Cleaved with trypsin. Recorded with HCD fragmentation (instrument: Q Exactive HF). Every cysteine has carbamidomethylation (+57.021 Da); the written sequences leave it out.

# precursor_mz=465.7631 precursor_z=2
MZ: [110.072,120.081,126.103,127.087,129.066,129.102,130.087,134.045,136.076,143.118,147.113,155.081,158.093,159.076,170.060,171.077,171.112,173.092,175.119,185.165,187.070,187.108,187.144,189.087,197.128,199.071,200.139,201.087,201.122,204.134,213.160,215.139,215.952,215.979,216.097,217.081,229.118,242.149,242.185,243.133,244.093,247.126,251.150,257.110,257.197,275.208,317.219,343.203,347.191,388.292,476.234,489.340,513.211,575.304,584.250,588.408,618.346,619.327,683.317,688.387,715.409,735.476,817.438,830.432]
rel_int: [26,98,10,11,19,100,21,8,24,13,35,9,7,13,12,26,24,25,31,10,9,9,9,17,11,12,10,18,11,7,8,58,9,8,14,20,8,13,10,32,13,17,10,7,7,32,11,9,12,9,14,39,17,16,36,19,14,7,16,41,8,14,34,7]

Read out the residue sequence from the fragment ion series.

The precursor m/z of 465.7631 at charge 2+ translates to a neutral mass of 929.512 Da.

y ions in order from the C-terminus, measured from water plus a proton (19.018):
y1 147.113: +128.095 = K
y3 347.191: +200.078 = maybe A + E; order not shown
y4 476.234: +129.043 = E
y5 575.304: +99.070 = V
y6 688.387: +113.083 = L/I
y7 817.438: +129.051 = maybe E
Remainder from the last y ion to MH+: 113.08 = L/I

Putting the steps together: L(129.051 Da)LVE(200.078 Da)K. This is not a full sequence. Leu and Ile weigh the same, so both are written L.

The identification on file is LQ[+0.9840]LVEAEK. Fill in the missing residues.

129.051 Da is Q[+0.9840], whose residues add up to 129.043.
200.078 Da is AE, whose residues add up to 200.080.
Calculated mass 929.507 Da; observed 929.512 Da.

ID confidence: 0.99
Annotation: 129.102 y1-H2O, 215.139 a2, 688.387 y6, 147.113 y1, 817.438 y7, 243.133 b2, 130.087 y1-NH3, 575.304 y5, 476.234 y4, 347.191 y3